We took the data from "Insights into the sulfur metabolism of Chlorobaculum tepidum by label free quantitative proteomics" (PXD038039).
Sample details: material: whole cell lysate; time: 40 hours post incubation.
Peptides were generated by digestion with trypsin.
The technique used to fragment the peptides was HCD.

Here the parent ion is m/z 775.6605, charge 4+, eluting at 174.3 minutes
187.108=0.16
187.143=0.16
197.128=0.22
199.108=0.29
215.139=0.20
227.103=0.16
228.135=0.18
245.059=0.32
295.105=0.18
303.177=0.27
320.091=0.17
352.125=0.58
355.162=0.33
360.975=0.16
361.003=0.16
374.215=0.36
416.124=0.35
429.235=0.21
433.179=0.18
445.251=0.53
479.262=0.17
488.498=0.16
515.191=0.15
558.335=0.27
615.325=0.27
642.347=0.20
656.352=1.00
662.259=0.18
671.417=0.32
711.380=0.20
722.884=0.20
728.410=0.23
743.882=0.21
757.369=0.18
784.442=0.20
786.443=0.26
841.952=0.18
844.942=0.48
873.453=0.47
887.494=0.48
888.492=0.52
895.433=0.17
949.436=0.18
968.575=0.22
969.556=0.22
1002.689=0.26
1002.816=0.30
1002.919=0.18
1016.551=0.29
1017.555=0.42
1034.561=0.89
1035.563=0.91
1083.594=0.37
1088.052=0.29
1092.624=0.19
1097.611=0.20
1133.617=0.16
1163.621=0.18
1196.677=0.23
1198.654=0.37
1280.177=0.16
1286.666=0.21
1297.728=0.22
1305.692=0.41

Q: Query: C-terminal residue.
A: Lysine, symbol K.

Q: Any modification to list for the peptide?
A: Modified: yes (oxidation on M18).

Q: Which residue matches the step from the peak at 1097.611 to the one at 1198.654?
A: A difference of 101.043 is observed; it matches threonine (T), residue mass 101.048.

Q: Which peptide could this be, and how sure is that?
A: ITDVVNIGIGGSDLGPFM(ox)VTEALKPFAHGK
Conf.: 99%
Alternatives: none

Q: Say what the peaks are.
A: y6 656.352, y15 2+ 844.942, y16 2+ 873.453, y11 1198.654, y21 2+ 1088.052, y9 968.575, b2-H2O 197.128, y12 1297.728, y25 2+ 1286.666, b4 429.235, y7 784.442, b2 215.139, y13 2+ 722.884, b6 642.347, y10 1097.611, internal GIG 228.135, y5 3+ 187.108, a2 187.143